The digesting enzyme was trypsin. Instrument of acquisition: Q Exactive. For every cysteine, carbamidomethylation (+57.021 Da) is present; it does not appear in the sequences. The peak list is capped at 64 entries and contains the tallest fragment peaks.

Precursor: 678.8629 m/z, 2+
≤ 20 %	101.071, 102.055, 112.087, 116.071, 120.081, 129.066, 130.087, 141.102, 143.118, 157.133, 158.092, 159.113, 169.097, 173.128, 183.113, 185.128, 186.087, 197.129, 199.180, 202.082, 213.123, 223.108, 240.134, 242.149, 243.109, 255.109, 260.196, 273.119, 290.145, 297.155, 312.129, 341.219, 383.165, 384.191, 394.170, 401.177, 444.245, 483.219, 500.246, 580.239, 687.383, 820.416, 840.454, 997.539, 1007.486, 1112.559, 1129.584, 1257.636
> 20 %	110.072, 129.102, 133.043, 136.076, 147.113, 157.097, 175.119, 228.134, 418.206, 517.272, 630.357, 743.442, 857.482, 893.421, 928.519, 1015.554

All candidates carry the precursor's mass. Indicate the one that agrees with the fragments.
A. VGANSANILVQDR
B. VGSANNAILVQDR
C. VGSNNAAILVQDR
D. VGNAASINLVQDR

A, sequence VGANSANILVQDR. Matched fragment ions of the b and y series: 14 for A, 10 for B, 9 for C and 11 for D.

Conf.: 99%
Fragment annotation:
- Q immonium, 101.07
- R-NH3 immonium, 112.09
- int(GA), 129.07
- a(2), 129.10
- b(2), 157.10
- y(1)-NH3, 158.09
- y(1), 175.12
- int(AN), 186.09
- int(NS), 202.08
- b(3), 228.13
- int(GAN), 243.11
- y(2)-NH3, 273.12
- y(2), 290.15
- int(NIL), 341.22
- y(3)-NH3, 401.18
- y(3), 418.21
- b(6)-NH3, 483.22
- b(6), 500.25
- y(4), 517.27
- y(5), 630.36
- y(6), 743.44
- b(9), 840.45
- y(7), 857.48
- y(8), 928.52
- y(9)-H2O, 997.54
- y(9), 1015.55
- y(10)-NH3, 1112.56
- y(10), 1129.58